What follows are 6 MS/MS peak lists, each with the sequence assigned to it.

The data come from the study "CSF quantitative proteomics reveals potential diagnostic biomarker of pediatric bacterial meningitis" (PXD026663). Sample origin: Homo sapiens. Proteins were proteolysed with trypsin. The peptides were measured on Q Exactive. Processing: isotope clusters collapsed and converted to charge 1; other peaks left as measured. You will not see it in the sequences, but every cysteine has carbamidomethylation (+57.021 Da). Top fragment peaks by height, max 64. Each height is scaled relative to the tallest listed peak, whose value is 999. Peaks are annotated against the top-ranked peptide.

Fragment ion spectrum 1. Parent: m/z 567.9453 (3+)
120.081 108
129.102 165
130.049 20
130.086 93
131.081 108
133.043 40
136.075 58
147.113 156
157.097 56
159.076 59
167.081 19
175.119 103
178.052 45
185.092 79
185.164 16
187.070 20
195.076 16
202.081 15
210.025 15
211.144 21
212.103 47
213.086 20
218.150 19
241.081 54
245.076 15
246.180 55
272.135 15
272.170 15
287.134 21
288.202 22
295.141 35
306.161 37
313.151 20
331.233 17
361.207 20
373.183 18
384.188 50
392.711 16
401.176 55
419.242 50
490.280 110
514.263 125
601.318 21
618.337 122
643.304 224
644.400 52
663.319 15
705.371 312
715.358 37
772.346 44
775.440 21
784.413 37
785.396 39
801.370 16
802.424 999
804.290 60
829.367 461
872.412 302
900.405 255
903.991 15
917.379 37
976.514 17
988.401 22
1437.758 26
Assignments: 157.10: PS-CO internal | 159.08: EG-CO internal | 167.08: PS-H2O internal | 175.12: y1 | 185.09: PS internal | 187.07: EG internal | 245.08: DE internal | 272.14: b2 | 287.13: SQA internal | 288.20: y2 | 313.15: b5-H2O^2 | 373.18: a3 | 384.19: APSQ internal | 392.71: y7-H2O^2 | 401.18: b3 | 419.24: y3 | 490.28: y4 | 514.26: b4 | 601.32: y5-NH3 | 618.34: y5 | 643.30: b5 | 705.37: y6 | 772.35: b6 | 784.41: y7-H2O | 785.40: y7-NH3 | 801.37: a7 | 802.42: y7 | 829.37: b7 | 872.41: a8 | 900.41: b8
Candidate: RDELEEGAPSQAMLR, probability 0.99

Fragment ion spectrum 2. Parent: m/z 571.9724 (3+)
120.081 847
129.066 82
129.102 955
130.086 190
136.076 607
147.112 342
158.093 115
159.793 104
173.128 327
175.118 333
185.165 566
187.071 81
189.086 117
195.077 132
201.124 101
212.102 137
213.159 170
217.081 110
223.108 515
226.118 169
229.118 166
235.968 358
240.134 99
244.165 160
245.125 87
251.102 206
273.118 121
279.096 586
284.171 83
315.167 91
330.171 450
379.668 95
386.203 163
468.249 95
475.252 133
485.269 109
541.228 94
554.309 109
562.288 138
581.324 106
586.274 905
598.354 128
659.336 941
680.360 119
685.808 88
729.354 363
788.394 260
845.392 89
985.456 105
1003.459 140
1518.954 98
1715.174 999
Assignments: 129.10: y1-H2O | 130.09: y1-NH3 | 147.11: y1 | 185.17: a2 | 213.16: b2 | 273.12: ASN internal | 315.17: SNI internal | 330.17: y7^2 | 386.20: IASN internal | 468.25: b5-NH3 | 475.25: y5 | 485.27: b5 | 562.29: y6 | 581.32: b6-NH3 | 598.35: b6 | 659.34: y7 | 845.39: y9 | 985.46: y11-H2O | 1003.46: y11
Candidate: VIASNILGTGEPSGPSSK, probability 0.99

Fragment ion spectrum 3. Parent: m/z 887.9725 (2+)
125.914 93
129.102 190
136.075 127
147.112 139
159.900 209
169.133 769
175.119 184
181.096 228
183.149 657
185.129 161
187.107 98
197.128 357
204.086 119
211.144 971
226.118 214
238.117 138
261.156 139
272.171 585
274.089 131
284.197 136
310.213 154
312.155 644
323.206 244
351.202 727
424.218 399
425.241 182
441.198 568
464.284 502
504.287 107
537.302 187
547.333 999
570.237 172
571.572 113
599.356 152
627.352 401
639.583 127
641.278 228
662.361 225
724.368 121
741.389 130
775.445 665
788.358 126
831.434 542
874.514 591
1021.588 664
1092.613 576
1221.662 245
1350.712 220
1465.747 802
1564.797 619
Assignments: 169.13: PV-CO internal | 175.12: y1 | 183.15: a2 | 197.13: PV internal | 211.14: b2 | 272.17: y2 | 310.21: b3 | 312.16: PVD internal | 425.24: b4 | 441.20: PVDE internal | 547.33: y4 | 570.24: PVDEE internal | 641.28: PVDEEA internal | 662.36: y5 | 724.37: y12-H2O^2 | 775.45: y6 | 831.43: y14^2 | 874.51: y7 | 1021.59: y8 | 1092.61: y9 | 1221.66: y10 | 1350.71: y11 | 1465.75: y12 | 1564.80: y13
Candidate: IPVDEEAFVIDFKPR, probability 0.99

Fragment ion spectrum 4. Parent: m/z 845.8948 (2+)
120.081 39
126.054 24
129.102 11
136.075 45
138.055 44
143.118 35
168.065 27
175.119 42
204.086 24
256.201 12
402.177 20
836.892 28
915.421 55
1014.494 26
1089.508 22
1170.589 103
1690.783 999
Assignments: 120.08: imm(F) | 136.08: imm(Y) | 175.12: y1 | 836.89: parent-H2O^2 | 915.42: y7 | 1014.49: y8 | 1089.51: b9 | 1170.59: y9 | 1690.78: parent
Candidate: [Gln->pyro-Glu]-QFFDRVPSEYTYR, probability 0.90

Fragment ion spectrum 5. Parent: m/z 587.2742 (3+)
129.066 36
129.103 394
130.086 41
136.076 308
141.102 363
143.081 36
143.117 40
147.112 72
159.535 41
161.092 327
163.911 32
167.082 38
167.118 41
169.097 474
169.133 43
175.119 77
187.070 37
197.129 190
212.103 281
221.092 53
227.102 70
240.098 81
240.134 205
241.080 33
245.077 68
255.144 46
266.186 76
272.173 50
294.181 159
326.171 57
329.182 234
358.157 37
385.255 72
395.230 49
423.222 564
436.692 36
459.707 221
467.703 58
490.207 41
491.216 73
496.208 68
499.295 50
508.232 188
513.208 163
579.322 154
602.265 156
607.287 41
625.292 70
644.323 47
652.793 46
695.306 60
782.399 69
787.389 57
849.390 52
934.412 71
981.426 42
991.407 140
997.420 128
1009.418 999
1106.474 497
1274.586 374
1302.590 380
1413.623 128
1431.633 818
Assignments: 143.08: y2-H2O | 161.09: y2 | 240.13: PAA internal | 294.18: PPV internal | 326.17: PVE internal | 329.18: y4 | 423.22: PPVE internal | 496.21: b9-H2O^2 | 602.27: b11^2 | 607.29: b6-H2O | 625.29: b6 | 849.39: b8 | 981.43: a9 | 991.41: b9-H2O | 1009.42: b9 | 1106.47: b10 | 1302.59: b12 | 1413.62: b13-H2O | 1431.63: b13
Candidate: HSDITAHSCPPVEPAAA, probability 0.99

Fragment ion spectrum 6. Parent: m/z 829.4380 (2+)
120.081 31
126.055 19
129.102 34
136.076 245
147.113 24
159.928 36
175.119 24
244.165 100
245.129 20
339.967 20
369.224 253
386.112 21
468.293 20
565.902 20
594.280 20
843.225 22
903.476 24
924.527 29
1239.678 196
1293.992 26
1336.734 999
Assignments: 120.08: imm(F) | 136.08: imm(Y) | 175.12: y1 | 245.13: PF internal | 369.22: y3 | 468.29: y4 | 924.53: y8 | 1239.68: y11 | 1336.73: y12
Candidate: ASYPPFATQQVVPPR, probability 0.90